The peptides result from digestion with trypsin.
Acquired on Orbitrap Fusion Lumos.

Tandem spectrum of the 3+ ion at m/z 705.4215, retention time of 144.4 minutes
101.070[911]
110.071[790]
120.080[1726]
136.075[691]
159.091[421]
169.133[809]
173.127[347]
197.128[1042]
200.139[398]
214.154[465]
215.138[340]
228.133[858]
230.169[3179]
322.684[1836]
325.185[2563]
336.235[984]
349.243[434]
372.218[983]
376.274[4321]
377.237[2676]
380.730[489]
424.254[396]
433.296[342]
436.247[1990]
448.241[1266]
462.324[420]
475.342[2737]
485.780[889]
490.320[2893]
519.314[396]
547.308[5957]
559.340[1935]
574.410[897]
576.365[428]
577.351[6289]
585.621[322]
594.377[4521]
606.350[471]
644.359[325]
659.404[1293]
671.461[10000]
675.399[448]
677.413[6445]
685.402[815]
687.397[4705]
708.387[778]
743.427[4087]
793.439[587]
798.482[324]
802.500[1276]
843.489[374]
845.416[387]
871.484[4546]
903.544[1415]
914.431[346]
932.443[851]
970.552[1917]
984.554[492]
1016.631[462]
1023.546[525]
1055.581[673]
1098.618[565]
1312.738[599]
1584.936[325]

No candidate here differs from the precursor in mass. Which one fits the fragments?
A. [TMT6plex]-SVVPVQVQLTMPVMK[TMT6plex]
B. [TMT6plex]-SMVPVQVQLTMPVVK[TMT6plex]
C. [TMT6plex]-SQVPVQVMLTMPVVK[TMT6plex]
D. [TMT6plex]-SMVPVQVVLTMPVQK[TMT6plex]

Best fit: B
Matching the b and y ions to the spectrum gives 1 for A, 16 for B, 10 for C and 7 for D.

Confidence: 0.99
Fragment ions: 101.070 (imm(Q)) | 169.133 (int VP-CO) | 197.128 (int VP) | 200.139 (int VQ-CO) | 215.138 (int LT) | 228.133 (int VQ) | 230.169 (tag ion) | 325.185 (int PVQ) | 336.235 (y4++) | 376.274 (y1) | 424.254 (int VPVQ) | 448.241 (b2) | 475.342 (y2) | 519.314 (a3) | 547.308 (b3) | 574.410 (y3) | 644.359 (b4) | 671.461 (y4) | 743.427 (b5) | 802.500 (y5) | 843.489 (a6) | 871.484 (b6) | 903.544 (y6) | 970.552 (b7) | 1016.631 (y7) | 1098.618 (b8) | 1312.738 (b10)